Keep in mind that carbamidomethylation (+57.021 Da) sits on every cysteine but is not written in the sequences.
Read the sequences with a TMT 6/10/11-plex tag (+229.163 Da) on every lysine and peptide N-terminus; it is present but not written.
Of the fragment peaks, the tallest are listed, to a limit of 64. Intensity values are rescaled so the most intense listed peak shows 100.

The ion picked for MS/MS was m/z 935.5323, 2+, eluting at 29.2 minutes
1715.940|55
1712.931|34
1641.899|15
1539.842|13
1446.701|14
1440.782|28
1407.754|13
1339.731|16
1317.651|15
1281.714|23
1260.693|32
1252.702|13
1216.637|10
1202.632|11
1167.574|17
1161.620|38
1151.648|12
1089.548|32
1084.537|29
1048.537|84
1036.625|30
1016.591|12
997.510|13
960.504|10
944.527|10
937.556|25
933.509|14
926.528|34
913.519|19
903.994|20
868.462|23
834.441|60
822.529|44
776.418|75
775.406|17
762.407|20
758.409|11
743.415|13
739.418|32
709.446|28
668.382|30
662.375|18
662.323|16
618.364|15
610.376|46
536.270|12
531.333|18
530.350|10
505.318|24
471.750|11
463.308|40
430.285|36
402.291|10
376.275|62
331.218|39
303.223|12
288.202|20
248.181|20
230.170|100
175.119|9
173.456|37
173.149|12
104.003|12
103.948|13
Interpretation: TVTSTDVDIVFSK (0.99)
Calculated mass: 1869.0501 Da
Mass error: -0.0 ppm
Intensity explained: 53%
Bond coverage: 12 of 12
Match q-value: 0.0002
Observed mass: 1869.050 Da
Residues the ladder does not order: none
Fragment annotation: 230.170 -> tag ion, 1048.537 -> b(8), 376.275 -> y(1), 834.441 -> b(6), 610.376 -> y(3), 822.529 -> y(5), 463.308 -> y(2), 331.218 -> b(1), 1161.620 -> b(9), 430.285 -> b(2), 926.528 -> precursor-H2O^2, 1260.693 -> b(10), 1036.625 -> y(7), 1440.782 -> y(11), 709.446 -> y(4), 937.556 -> y(6), 531.333 -> b(3), 1339.731 -> y(10), 618.364 -> b(4), 933.509 -> b(7), 1407.754 -> b(11), 1539.842 -> y(12), 1252.702 -> y(9), 303.223 -> a(1), 1151.648 -> y(8), 402.291 -> a(2)

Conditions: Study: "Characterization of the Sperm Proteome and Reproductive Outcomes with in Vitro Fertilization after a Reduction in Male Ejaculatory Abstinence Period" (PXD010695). Sample source (organism): Homo sapiens. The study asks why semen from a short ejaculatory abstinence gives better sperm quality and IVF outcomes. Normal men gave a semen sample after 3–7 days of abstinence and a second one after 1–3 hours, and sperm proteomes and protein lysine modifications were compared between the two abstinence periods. The enzyme used for digestion was trypsin. Note that the data were acquired on Orbitrap Fusion with HCD fragmentation.